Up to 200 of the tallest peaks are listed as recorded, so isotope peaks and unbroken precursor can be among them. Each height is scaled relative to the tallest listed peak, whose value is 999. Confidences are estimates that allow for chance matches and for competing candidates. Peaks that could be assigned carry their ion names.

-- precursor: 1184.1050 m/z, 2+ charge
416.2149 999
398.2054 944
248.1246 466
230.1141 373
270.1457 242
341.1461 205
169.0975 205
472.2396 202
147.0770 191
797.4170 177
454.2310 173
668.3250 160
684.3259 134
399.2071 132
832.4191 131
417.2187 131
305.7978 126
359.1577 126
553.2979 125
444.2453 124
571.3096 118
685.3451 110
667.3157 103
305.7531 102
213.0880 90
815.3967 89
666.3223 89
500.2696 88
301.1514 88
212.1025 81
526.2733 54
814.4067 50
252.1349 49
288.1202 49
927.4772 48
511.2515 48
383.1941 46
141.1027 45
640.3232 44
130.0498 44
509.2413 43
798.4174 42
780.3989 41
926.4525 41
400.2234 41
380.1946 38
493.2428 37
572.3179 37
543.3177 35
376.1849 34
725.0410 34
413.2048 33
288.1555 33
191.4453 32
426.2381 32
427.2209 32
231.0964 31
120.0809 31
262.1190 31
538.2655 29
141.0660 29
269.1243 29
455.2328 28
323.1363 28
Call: no peptide assigned
Observed mass: 2366.195 Da

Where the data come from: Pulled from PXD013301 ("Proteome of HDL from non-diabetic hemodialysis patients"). Taxonomy: Homo sapiens. The study characterises the protein composition of HDL particles isolated from plasma of non-diabetic hemodialysis patients and compares it with HDL from healthy potential kidney donors. Label-free quantification identifies HDL proteins that are more or less abundant in hemodialysis patients. Recorded for this sample: material: HDL from plasma; clinical group: hemodialysis, non-diabetic. Proteins were digested with trypsin. Spectra from Q Exactive.